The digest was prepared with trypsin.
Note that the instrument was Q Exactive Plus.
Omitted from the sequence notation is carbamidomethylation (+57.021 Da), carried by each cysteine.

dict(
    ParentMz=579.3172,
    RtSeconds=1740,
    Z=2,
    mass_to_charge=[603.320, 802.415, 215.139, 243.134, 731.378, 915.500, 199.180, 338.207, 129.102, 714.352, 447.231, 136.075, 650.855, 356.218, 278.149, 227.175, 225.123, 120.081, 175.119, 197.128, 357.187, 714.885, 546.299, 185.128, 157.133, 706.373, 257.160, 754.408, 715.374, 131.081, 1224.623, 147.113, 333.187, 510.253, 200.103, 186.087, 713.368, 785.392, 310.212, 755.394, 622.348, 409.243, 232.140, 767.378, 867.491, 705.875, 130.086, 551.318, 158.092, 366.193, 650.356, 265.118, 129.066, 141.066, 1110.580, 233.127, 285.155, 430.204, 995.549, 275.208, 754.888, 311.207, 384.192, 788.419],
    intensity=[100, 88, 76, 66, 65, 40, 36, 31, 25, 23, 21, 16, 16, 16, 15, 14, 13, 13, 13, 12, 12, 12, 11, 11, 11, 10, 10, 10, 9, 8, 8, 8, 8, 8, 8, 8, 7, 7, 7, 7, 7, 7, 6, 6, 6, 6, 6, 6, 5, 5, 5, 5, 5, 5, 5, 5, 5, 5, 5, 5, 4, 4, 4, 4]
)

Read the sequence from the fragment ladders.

From precursor m/z 579.3172 and charge 2+, the neutral mass comes to 1156.620 Da.

y ions: C-terminus first, starting mass water plus a proton (19.018):
y1 175.119: +156.101 = R
y2 232.140: +57.021 = G
y3 333.187: +101.047 = T
y4 447.231: +114.044 = N
y5 546.299: +99.068 = V
y6 603.320: +57.021 = G
y7 731.378: +128.058 = Q
y8 802.415: +71.037 = A
y9 915.500: +113.085 = L/I
What is left from the last y ion to MH+: 242.13 = a gap, perhaps E + L/I, or K + N

b ions, from the N-terminus, starting at a proton (1.007):
b2 243.134: +242.127 = a gap, perhaps E + L/I, or K + N
b3 356.218: +113.084 = L/I

Reading, N- to C-terminus: [242.127]LAQGVNTGR (unresolved stretches are given as masses). L stands for leucine or isoleucine, which have the same mass.

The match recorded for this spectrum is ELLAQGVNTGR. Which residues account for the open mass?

- EL: calculated 242.127, observed 242.127
Total: 1156.620 Da calculated, 1156.620 Da from the precursor.

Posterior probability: 0.99
Identified fragments: 157.133 = internal-LA-CO | 158.092 = y1-NH3 | 175.119 = y1 | 185.128 = internal-LA | 186.087 = internal-QG | 199.180 = internal-LL-CO | 200.103 = internal-AQ | 215.139 = a2 | 225.123 = b2-H2O | 227.175 = internal-LL | 232.140 = y2 | 243.134 = b2 | 285.155 = internal-QGV | 333.187 = y3 | 338.207 = b3-H2O | 356.218 = b3 | 357.187 = y7-H2O++ | 366.193 = y7++ | 409.243 = b4-H2O | 430.204 = y4-NH3 | 447.231 = y4 | 546.299 = y5 | 603.320 = y6 | 713.368 = y7-H2O | 714.352 = y7-NH3 | 731.378 = y7 | 785.392 = y8-NH3 | 802.415 = y8 | 915.500 = y9